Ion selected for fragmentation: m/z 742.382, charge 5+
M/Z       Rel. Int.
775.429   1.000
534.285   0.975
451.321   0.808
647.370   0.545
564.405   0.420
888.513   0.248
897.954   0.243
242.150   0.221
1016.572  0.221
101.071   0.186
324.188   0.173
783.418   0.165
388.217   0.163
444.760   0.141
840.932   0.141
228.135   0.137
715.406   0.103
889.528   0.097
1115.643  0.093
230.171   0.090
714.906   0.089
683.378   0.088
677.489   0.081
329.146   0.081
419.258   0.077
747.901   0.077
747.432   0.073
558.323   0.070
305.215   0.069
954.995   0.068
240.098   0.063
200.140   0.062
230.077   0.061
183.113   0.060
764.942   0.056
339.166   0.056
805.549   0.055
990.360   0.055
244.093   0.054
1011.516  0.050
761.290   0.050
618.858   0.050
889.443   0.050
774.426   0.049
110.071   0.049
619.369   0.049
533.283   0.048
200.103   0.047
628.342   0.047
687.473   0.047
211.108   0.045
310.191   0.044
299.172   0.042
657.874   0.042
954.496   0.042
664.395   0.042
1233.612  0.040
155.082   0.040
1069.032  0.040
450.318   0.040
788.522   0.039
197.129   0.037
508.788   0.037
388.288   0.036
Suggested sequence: [+304.2071]-NDLQLQVQAEQDNLNDAEERC[+57.0215]DQLIK[+304.2071] [confident, 99%]
PTMs: a TMTpro tag on the N-terminus, carbamidomethylation on C21 and a TMTpro tag on K26
Elemental formula: C142[13C]14H257N41[15N]4O56S
Calculated monoisotopic mass: 3706.8718 Da
Matched intensity: 78%
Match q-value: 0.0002
Source protein: Myosin-6 (Myh6, Q02566)
Protein's organism: Mus musculus
Stretches of unproven order: Q8-Q11, R20-D22
Ions assigned: 775.429 [b4], 534.285 [b2], 451.321 [y1], 647.370 [b3], 564.405 [y2], 888.513 [b5], 897.954 [y12^2], 242.150 [int. LQ], 1016.572 [b6], 101.071 [immonium Q], 783.418 [y10^2], 840.932 [y11^2], 228.135 [int. QV], 1115.643 [b7], 683.378 [y8^2], 677.489 [y3], 329.146 [int. QAE], 419.258 [b1], 747.901 [y9^2], 747.432 [a4], 305.215 [cleaved tag], 954.995 [y13^2 M+1], 200.140 [int. QV-28], 230.077 [int. DN], 805.549 [y4], 244.093 [int. QD], 1011.516 [y14^2], 618.858 [y7^2], 889.443 [y12-17^2], 619.369 [a3], 200.103 [int. QA], 299.172 [int. VQA], 954.496 [y13^2], 1069.032 [y15^2], 788.522 [y4-17]

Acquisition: Origin (species): Mus musculus. The sample: material: heart. The peptides result from digestion with trypsin. MS/MS on Orbitrap Fusion Lumos, fragmentation by HCD.